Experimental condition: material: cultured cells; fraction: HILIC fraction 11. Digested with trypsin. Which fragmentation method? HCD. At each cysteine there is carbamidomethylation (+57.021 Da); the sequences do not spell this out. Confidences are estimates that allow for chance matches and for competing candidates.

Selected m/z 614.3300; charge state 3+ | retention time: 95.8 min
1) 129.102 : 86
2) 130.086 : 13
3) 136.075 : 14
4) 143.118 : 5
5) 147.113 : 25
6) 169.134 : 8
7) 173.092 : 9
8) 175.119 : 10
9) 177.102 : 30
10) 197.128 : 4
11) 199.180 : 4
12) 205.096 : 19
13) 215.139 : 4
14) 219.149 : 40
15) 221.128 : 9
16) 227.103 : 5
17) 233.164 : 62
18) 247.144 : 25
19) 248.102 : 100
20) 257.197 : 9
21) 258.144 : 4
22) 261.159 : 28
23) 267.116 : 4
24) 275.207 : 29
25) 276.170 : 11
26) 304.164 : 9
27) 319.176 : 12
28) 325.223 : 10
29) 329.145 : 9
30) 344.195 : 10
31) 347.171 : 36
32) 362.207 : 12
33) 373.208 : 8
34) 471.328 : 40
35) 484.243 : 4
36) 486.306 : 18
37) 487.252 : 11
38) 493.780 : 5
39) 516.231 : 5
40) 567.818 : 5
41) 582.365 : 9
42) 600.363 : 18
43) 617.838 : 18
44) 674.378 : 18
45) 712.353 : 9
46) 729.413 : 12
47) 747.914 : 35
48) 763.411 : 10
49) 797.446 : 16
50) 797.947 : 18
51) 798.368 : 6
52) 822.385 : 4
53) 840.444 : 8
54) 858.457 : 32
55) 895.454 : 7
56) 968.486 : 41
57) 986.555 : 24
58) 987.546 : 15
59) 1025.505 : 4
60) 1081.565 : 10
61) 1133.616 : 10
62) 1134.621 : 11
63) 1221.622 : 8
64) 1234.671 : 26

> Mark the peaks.
y1 (147.11); y2 (275.21); y4 (471.33); y6 (729.41); y7 (858.46); y8 (986.56); y8^2+ (493.78); y9 (1133.62); y10 (1234.67); y10^2+ (617.84); y11^2+ (674.38); y12^2+ (747.91); y13^2+ (797.45); b2 (248.10); b3 (347.17); y1-18 (129.10); y1-17 (130.09); y2-18 (257.20); y5-18 (582.37); y7-18 (840.44); a3 (319.18); int PV-28 (169.13); int PV (197.13); int IT (215.14); int FV-28 (219.15); int EP (227.10); int FI-28 (233.16); int FV (247.14); int KE (258.14); int FI (261.16); int FK (276.17); int PVK (325.22); int FIT-18 (344.20); int FIT (362.21); int KEEE (516.23); y13^2+ iso1 (797.95); y9 iso1 (1134.62)

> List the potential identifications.
  [Carbamyl]-GFVFITFKEEEPVKK | very likely, 90%

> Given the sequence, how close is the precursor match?
Theory gives m/z 614.3330; the error is then -4.8 ppm.